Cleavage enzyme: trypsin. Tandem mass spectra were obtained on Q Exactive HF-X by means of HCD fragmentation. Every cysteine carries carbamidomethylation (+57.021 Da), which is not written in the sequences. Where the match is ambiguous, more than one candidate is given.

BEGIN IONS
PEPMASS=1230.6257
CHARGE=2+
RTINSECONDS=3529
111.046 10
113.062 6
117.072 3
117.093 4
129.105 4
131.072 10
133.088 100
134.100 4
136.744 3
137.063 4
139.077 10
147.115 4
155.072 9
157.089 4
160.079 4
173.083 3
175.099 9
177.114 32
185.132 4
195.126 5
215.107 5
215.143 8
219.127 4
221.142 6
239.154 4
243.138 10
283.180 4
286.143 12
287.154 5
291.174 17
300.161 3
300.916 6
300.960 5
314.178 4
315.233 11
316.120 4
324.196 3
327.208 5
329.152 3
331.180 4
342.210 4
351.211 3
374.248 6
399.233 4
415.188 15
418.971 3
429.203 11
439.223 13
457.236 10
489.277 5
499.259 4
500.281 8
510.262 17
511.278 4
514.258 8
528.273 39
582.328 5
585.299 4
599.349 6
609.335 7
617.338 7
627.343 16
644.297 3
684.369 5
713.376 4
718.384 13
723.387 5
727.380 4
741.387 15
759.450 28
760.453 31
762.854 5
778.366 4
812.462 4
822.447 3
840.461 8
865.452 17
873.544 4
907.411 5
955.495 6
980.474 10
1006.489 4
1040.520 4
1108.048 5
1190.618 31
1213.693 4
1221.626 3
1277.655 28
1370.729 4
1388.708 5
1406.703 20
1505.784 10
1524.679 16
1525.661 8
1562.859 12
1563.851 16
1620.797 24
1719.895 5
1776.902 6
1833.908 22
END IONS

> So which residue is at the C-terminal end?
K = lysine.

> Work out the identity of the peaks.
y1-H2O: 129.11
y1: 147.12
a2: 215.14
b2: 243.14
int(VDA): 286.14
int(VDV): 314.18
b3-H2O: 324.20
int(GGVD): 329.15
b3: 342.21
y3: 374.25
b4-H2O: 439.22
b4: 457.24
y4: 489.28
a5: 500.28
b5-H2O: 510.26
b5: 528.27
a6: 599.35
b6-H2O: 609.34
y5: 617.34
b6: 627.34
b7: 684.37
y6: 718.38
b8: 741.39
a9: 812.46
b9-H2O: 822.45
b9: 840.46
y7: 865.45
b10: 955.50
y8: 980.47
y10: 1190.62
parent-H2O^2: 1221.63
y11: 1277.66
y12: 1406.70
y13: 1505.78
y14: 1620.80
y16: 1776.90
y17: 1833.91

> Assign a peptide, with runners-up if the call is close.
EIVDAVGGVDVESPLDFTQDNIK
How sure: 99%

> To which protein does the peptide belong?
Polyisoprenyl-teichoic acid--peptidoglycan teichoic acid transferase TagU (tagU, A0A7Z8D0E8, Carnobacterium divergens), residues 153 to 175.

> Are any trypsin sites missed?
Count: 0.

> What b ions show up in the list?
b2, b3, b4, b5, b6, b7, b8, b9 and b10.

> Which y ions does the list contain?
y1, y3, y4, y5, y6, y7, y8, y10, y11, y12, y13, y14, y16 and y17.